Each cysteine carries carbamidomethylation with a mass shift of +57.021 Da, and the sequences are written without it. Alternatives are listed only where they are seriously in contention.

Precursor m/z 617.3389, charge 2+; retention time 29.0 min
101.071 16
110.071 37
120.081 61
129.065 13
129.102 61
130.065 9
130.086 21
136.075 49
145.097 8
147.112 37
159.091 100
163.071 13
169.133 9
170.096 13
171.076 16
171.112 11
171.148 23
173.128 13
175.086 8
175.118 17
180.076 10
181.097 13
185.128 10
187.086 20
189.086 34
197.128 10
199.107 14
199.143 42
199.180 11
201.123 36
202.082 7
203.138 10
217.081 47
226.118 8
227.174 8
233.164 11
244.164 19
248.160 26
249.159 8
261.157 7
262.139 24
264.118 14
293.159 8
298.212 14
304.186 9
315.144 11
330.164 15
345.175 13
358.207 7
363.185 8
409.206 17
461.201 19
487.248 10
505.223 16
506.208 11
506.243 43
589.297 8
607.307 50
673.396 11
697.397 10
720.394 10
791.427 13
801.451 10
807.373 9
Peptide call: TDIIALPTFDK, probability 99%
Calculated monoisotopic mass: 1232.6653 Da
Precursor error: -1.6 ppm
Intensity explained: 35%
Backbone bonds with an ion: 8 of 10
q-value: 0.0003
Protein: Aminopeptidase (LVRN, F6X9V1)
Neutral mass: 1232.663 Da
Stretches of unproven order: T1-D2, P7-T8
Fragment annotation: 120.081 imm F, 129.102 y1-H2O, 130.086 y1-NH3, 147.112 y1, 189.086 a2, 217.081 b2, 262.139 y2, 298.212 internal IIA, 330.164 b3, 409.206 y3, 461.201 internal PTFD, 589.297 y5-H2O, 607.307 y5, 720.394 y6, 791.427 y7

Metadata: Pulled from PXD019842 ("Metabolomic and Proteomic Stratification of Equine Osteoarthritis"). The biological material was derived from Equus caballus. Experimental condition: material: synovial fluid; extract: ProteoMiner depleted. Protease: trypsin. The instrument was Q Exactive.